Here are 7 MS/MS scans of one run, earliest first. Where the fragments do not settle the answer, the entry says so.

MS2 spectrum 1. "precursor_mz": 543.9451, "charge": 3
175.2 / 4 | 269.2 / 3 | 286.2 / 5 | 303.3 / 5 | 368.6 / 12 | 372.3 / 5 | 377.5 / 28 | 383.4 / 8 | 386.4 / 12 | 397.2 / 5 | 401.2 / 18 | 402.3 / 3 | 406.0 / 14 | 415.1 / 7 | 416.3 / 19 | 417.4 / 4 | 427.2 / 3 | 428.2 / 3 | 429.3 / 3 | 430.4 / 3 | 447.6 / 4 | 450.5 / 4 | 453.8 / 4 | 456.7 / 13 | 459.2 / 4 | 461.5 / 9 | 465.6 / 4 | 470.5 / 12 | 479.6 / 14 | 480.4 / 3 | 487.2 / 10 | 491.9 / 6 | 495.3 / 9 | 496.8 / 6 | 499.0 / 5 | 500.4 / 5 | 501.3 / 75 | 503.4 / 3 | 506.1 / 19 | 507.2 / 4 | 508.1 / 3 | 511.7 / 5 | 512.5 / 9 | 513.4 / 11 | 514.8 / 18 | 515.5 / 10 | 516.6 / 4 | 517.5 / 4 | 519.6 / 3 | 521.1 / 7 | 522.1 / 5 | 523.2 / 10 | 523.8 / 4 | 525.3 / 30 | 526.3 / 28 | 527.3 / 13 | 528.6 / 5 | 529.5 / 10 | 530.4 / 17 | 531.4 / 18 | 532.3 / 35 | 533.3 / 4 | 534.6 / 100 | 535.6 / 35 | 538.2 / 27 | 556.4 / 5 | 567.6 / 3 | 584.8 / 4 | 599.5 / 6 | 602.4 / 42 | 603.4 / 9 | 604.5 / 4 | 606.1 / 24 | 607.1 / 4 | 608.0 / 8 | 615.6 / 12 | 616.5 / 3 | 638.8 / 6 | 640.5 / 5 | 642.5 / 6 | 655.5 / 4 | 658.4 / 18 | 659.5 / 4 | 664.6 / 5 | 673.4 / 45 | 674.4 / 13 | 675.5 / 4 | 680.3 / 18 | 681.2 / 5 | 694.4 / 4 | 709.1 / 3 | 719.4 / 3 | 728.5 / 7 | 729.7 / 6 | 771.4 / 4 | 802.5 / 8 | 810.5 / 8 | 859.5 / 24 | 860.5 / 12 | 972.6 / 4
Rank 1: ERDEKLGEAGELQR (confidence 0.99)
Calculated monoisotopic mass: 1628.8118 Da; Bond coverage: 11 of 13; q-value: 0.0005; Order not shown by the fragments: R2-D3, G10-E11
Fragment matches: {"y1": 175.2, "b2-NH3": 269.2, "y2": 303.3, "b6 2+": 386.4, "b3": 401.2, "b3 isotope": 402.3, "b7-H2O 2+ or b11 3+": 406.0, "y3": 416.3, "y3 isotope": 417.4, "b8-H2O 2+": 470.5, "b8 2+": 479.6, "y9 2+": 487.2, "y13 3+": 501.3, "b9-H2O 2+": 506.1, "b9 2+": 514.8, "b4": 530.4, "b10-H2O 2+": 534.6, "prec-H2O 3+": 538.2, "y5": 602.4, "y5 isotope": 603.4, "b11 2+": 608.0, "y11 2+": 615.6, "b5": 658.4, "b5 isotope": 659.5, "y6": 673.4, "y6 isotope": 674.4, "b6": 771.4, "y7": 802.5, "y8": 859.5, "y8 isotope": 860.5, "y9": 972.6}

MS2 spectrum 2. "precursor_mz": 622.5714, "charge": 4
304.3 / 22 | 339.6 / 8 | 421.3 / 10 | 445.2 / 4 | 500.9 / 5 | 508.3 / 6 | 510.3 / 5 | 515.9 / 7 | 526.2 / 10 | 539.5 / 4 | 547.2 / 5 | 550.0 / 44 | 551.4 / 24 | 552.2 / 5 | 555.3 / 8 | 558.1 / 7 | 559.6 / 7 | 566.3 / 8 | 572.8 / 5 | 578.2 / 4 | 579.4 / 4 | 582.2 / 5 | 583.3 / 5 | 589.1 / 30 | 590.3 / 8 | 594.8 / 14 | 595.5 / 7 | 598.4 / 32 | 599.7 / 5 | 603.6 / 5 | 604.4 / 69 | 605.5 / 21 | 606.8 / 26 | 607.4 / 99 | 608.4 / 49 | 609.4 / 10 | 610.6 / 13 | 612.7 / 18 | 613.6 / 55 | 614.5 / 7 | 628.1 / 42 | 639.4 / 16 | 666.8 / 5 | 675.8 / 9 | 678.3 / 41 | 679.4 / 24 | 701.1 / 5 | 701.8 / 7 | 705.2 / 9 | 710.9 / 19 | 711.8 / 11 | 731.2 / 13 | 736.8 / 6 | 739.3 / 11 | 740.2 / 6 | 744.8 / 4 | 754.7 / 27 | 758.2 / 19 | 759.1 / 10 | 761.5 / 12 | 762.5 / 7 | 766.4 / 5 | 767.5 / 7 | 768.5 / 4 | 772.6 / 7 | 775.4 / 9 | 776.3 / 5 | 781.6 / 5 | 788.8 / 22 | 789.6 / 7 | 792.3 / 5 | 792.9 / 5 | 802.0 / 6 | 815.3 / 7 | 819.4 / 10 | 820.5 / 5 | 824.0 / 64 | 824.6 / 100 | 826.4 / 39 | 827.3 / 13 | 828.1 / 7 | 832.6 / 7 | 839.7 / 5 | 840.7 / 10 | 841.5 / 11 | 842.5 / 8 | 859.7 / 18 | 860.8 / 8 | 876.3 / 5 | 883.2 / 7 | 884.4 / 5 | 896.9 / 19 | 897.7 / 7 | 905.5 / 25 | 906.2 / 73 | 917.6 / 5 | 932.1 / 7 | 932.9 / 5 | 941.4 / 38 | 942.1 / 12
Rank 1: LLNQHQQLKDEIDAYAPEYAK (confidence 0.99)
Calculated monoisotopic mass: 2486.2442 Da; Bond coverage: 7 of 20; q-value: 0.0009; Order not shown by the fragments: N3-I12, E18-K21
Fragment matches: {"y7 2+": 421.3, "y4": 510.3, "b14 3+": 550.0, "b15 3+": 604.4, "y5": 607.4, "y5 isotope": 608.4, "y16 3+ or b16 3+": 628.1, "y6": 678.3, "b12 2+": 731.2, "y19 3+": 754.7, "b13 2+": 788.8, "b14 2+": 824.0, "y7": 841.5, "b15 2+": 905.5, "b16 2+ or y16 2+": 941.4}

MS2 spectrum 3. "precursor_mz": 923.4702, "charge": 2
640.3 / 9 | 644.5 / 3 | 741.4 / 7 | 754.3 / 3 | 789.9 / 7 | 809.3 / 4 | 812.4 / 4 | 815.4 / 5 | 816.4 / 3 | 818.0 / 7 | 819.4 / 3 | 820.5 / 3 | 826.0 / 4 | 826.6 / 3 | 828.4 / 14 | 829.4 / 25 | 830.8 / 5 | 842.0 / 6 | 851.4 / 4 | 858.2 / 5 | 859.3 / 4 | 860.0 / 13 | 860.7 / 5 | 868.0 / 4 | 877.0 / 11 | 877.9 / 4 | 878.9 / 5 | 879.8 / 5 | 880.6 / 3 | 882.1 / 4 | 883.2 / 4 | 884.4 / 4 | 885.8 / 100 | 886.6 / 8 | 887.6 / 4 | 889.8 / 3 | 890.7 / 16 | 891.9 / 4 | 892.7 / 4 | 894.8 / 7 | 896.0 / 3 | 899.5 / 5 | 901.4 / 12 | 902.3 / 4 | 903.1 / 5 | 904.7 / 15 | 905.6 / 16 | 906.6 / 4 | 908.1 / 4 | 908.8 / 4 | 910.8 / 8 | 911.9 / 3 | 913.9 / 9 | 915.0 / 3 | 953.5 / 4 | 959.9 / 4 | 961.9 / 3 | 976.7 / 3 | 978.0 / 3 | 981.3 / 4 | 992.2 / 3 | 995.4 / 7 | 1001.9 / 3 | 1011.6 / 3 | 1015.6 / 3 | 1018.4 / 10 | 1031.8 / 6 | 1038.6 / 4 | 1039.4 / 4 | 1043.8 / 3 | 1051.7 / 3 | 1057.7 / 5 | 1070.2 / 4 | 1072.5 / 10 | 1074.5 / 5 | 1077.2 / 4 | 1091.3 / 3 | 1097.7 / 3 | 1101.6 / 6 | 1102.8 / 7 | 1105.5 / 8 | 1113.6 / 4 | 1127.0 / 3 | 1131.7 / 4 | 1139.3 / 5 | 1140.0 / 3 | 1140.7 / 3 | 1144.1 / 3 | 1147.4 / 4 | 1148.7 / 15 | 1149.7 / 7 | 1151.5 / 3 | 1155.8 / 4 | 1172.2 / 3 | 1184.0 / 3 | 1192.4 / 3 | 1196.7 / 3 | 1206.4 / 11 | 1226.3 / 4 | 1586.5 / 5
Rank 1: ASPPSTVTSPSGSMSLVAIG (confidence 0.60)
Fragment matches: {"b7": 640.3, "b8": 741.4, "b9": 828.4, "y11": 1018.4, "y12": 1105.5, "y13": 1206.4}

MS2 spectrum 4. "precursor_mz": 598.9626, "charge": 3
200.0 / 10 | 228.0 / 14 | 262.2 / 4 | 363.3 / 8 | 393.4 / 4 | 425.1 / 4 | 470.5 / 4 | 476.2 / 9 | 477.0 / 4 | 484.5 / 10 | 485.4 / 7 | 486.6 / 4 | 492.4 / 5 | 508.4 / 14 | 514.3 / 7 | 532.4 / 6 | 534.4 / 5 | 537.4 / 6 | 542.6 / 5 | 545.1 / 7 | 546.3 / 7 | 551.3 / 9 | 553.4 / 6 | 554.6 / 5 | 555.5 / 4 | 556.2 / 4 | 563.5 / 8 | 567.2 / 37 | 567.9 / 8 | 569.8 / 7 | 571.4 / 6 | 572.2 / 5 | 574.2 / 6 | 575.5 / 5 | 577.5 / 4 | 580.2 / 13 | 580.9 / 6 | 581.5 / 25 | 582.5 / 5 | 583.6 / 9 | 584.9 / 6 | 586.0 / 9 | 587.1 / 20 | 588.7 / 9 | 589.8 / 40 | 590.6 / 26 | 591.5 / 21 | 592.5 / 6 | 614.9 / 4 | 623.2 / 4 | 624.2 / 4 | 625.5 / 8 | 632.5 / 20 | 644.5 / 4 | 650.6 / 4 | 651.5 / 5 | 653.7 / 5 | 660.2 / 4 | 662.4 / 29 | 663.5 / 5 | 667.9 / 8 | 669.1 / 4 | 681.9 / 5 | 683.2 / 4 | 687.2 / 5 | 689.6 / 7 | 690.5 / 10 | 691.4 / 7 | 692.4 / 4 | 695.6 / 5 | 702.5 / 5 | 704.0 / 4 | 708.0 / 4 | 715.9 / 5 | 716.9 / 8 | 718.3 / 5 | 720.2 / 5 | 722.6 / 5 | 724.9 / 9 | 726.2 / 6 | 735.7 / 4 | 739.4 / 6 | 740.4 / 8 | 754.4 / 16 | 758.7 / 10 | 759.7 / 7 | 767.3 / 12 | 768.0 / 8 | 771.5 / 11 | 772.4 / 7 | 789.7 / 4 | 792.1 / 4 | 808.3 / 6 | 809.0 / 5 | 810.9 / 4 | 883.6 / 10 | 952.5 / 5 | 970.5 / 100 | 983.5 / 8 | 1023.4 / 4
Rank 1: MEGTLPYGGNLADLTSR (confidence 0.90)
Calculated monoisotopic mass: 1793.8618 Da; Bond coverage: 5 of 16; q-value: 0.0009; Order not shown by the fragments: M1-L5, P6-L11, A12-D13, S16-R17
Fragment matches: {"y2": 262.2, "y3": 363.3, "y4": 476.2, "b5": 532.4, "b11 2+": 567.2, "y12 2+": 632.5, "y6": 662.4, "y6 isotope": 663.5, "b15 2+": 767.3}

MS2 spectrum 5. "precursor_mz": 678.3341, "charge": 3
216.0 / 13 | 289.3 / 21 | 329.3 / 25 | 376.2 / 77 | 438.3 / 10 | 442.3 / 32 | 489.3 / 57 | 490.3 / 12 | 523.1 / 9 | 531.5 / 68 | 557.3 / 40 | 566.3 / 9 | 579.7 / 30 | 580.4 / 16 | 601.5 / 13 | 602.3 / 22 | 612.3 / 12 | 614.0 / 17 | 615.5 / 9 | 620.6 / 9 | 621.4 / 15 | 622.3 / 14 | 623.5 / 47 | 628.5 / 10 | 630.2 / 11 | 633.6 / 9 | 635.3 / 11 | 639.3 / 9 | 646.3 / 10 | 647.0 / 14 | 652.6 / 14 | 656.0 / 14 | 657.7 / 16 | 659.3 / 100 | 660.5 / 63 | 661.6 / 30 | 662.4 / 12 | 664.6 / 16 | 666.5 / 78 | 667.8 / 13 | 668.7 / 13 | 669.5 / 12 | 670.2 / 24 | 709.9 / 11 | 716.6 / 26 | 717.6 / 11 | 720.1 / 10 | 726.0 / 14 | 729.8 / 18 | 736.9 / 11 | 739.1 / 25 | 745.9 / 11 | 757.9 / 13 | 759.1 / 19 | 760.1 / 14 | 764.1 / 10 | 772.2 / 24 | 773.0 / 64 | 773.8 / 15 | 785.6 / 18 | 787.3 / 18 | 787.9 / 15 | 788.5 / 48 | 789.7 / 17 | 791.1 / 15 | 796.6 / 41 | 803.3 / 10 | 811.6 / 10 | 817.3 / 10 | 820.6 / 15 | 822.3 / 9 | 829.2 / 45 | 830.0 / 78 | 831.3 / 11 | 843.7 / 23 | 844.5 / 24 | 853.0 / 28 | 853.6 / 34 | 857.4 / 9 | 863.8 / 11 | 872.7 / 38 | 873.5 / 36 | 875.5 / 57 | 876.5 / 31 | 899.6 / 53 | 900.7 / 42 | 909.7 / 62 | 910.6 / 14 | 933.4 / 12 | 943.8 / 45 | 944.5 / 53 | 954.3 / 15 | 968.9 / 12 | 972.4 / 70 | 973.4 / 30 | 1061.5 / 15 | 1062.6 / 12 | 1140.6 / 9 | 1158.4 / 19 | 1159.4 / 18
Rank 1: SQILDDDGQWSEGLISAAK (confidence 0.99)
Calculated monoisotopic mass: 2031.9749 Da; Bond coverage: 14 of 18; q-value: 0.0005; Order not shown by the fragments: S1-Q2, G8-Q9
Fragment matches: {"b2": 216.0, "y3": 289.3, "b3": 329.3, "y4": 376.2, "y9 2+": 438.3, "b4": 442.3, "y5": 489.3, "y5 isotope": 490.3, "y10 2+": 531.5, "b5": 557.3, "b10 2+": 579.7, "y6": 602.3, "b11 2+": 623.5, "y7": 659.3, "y14 2+": 739.1, "b14 2+": 773.0, "b7": 787.3, "y8": 788.5, "y8 isotope": 789.7, "y15 2+": 796.6, "b15 2+": 829.2, "y16 2+": 853.0, "b16 2+": 872.7, "y9": 875.5, "y9 isotope": 876.5, "b17-H2O 2+": 899.6, "y17 2+": 909.7, "b18 2+": 943.8, "b9": 972.4, "b9 isotope": 973.4, "y10": 1061.5, "y10 isotope": 1062.6}

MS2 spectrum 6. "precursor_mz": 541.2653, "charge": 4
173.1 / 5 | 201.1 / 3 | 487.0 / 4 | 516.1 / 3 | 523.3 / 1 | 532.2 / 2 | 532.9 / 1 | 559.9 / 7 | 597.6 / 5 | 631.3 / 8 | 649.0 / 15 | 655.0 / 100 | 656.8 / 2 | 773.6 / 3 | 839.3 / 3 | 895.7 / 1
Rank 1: SIATLMSDEVFHDVAYHAR (confidence 0.90)
Calculated monoisotopic mass: 2161.0262 Da; Bond coverage: 5 of 18; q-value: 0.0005; Order not shown by the fragments: S1-I2, T4-L5, D8-R19
Fragment matches: {"a2": 173.1, "b2": 201.1, "y12 3+": 487.0, "y13 3+": 516.1, "y14 3+": 559.9, "y16 3+": 631.3, "y17-H2O 3+": 649.0, "y17 3+": 655.0, "y14 2+": 839.3}

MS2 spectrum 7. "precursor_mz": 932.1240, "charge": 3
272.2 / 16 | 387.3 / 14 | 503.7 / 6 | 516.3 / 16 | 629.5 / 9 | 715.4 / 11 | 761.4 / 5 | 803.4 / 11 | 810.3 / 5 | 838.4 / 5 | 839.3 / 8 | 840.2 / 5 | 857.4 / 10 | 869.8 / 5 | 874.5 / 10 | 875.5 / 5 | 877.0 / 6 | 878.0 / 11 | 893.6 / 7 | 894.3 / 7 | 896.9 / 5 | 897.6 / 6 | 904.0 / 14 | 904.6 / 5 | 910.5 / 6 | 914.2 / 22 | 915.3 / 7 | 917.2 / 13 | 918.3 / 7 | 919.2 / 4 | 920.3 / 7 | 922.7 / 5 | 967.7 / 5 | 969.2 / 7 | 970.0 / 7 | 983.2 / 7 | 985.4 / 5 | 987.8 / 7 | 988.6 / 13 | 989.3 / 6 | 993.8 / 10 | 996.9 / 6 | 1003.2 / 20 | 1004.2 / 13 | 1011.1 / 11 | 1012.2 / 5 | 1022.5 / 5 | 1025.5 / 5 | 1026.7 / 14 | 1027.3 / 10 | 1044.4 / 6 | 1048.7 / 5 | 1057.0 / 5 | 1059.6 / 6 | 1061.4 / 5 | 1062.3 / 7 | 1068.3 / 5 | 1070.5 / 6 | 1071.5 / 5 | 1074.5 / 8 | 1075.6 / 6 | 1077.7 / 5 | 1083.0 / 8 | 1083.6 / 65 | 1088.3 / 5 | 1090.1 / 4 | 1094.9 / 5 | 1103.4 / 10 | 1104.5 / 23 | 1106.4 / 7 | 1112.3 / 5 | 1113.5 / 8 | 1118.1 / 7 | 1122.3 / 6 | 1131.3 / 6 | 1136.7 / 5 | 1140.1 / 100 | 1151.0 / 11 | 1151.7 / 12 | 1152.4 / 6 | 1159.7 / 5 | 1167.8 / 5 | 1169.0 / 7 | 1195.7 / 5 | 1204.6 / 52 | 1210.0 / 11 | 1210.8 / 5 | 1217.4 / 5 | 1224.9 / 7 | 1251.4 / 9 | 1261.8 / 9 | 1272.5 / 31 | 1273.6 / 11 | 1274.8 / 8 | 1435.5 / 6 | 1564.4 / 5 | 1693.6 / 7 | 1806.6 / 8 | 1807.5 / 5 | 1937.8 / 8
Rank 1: FVEPLETLDEVYEEIMDLLEDPR (confidence 0.99)
Calculated monoisotopic mass: 2793.3306 Da; Bond coverage: 12 of 22; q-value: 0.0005; Order not shown by the fragments: F1-V2, P4-E6, T7-D9, E10-V11, Y12-I15, P22-R23
Fragment matches: {"y2": 272.2, "y3": 387.3, "y4": 516.3, "y5": 629.5, "b6": 715.4, "b14-H2O 2+": 838.4, "y7": 857.4, "b15 2+": 904.0, "y8": 988.6, "b17 2+": 1027.3, "b9": 1044.4, "b18-H2O 2+": 1074.5, "b18 2+": 1083.6, "b19 2+": 1140.1, "b20-H2O 2+": 1195.7, "b20 2+": 1204.6, "y20 2+": 1210.0, "b11": 1272.5, "b11 isotope": 1273.6, "y21 2+": 1274.8}

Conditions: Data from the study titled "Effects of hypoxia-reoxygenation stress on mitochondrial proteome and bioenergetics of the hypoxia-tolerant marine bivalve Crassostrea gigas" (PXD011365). Sample: Magallana gigas. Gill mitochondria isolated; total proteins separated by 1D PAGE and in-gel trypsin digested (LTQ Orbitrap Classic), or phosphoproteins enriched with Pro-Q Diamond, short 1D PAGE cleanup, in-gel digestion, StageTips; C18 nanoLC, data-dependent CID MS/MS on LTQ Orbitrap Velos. Conditions of this sample: material: gill mitochondria. Digestion of the proteins employed trypsin. Fragmentation method: CID. Fragments were measured at unit resolution, so match them within 0.5 m/z.